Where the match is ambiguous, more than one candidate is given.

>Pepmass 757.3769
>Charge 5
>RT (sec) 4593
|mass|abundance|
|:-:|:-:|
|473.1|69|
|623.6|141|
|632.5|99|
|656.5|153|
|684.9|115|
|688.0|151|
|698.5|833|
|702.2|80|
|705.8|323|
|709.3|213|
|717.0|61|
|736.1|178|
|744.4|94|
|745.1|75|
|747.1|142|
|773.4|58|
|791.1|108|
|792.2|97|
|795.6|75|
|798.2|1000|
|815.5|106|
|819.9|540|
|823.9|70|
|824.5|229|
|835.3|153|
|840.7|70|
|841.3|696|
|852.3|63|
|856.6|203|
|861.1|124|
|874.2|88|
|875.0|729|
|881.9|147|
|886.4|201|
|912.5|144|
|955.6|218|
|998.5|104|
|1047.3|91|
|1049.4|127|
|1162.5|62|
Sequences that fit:
1. EITFDNAEELTEEGLPFLILFHHPDDKDITQR, fairly high
Matched intensity: 16%; Backbone bonds with an ion: 5 of 31; Precursor neutral mass: 3781.848 Da; Stretches of unproven order: E1-A7, E12-D25, D26-R32
What each peak is: y7 875.0; b9 1049.4; b7 791.1; y16 2+ or y25 3+ 998.5; b6-H2O 702.2; y21 3+ 840.7; b4-H2O 473.1; b10 1162.5

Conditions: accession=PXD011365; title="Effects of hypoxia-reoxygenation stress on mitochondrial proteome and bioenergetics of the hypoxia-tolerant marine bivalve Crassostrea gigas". Derived from Magallana gigas. Recorded for this sample: material: gill mitochondria. Peptides were generated by digestion with trypsin. Peptides were fragmented with CID. MS2 resolution: low (0.5 m/z tolerance).